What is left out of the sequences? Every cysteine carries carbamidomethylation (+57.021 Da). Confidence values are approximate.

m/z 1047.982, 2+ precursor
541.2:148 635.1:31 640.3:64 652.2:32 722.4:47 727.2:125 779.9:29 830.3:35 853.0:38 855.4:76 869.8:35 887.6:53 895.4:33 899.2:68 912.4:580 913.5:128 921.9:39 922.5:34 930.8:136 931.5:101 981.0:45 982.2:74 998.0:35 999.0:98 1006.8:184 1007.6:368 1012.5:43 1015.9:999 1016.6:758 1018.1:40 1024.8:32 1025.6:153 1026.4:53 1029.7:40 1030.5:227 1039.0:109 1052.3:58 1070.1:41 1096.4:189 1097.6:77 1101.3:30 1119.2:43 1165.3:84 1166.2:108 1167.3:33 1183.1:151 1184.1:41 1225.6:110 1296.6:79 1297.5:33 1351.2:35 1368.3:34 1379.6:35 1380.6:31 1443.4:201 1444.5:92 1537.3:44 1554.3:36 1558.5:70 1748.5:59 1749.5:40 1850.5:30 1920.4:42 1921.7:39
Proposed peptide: AYSNTDM(ox)AEAIGQSVGHTAR
Estimated probability: 0.99
Alternatives: none close
Mods: oxidation on M7
Elemental formula: C85H135N27O33S
Intensity explained: 49%
Cleavages seen: 15 of 19
From protein: Pyruvate kinase (C8U37_10753, A0A2T5ILI6)
Taxon: Trichococcus patagoniensis
Measured neutral mass: 2093.949 Da
Stretches of unproven order: G16-R20
Marked peaks: {"y_5": 541.2, "y_6": 640.3, "y_7": 727.2, "y_8": 855.4, "y_9": 912.4, "y_10": 1025.6, "y_11": 1096.4, "y_12": 1225.6, "y_13": 1296.6, "y_14": 1443.4, "y_14^2": 722.4, "y_15^2": 779.9, "y_16^2": 830.3, "y_17^2": 887.6, "y_18^2": 930.8, "y_19^2": 1012.5, "b_6": 652.2, "y_9-NH3": 895.4, "y_10-H2O": 1007.6, "b_6-NH3": 635.1, "b_9-NH3": 982.2, "b_10-H2O": 1052.3, "b_11-H2O": 1165.3, "b_11-NH3": 1166.2, "parent-H2O^2": 1039.0, "y_9 iso1": 913.5, "y_10 iso1": 1026.4, "y_11 iso1": 1097.6, "b_11-NH3 iso1": 1167.3, "y_13 iso1": 1297.5, "y_14 iso1": 1444.5}

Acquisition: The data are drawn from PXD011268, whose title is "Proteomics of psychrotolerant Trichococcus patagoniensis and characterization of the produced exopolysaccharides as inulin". In terms of species, the sample is from Trichococcus patagoniensis. Recorded for this sample: strain: DSM 18806T; material: cells; treatment: growth at 30 °C; extract: French press lysate, in-gel tryptic digest; fraction: gel slice b. Enzyme: trypsin. Spectra were recorded on LTQ Orbitrap using CID fragmentation. Low-resolution MS/MS; allow 0.5 m/z on fragment masses.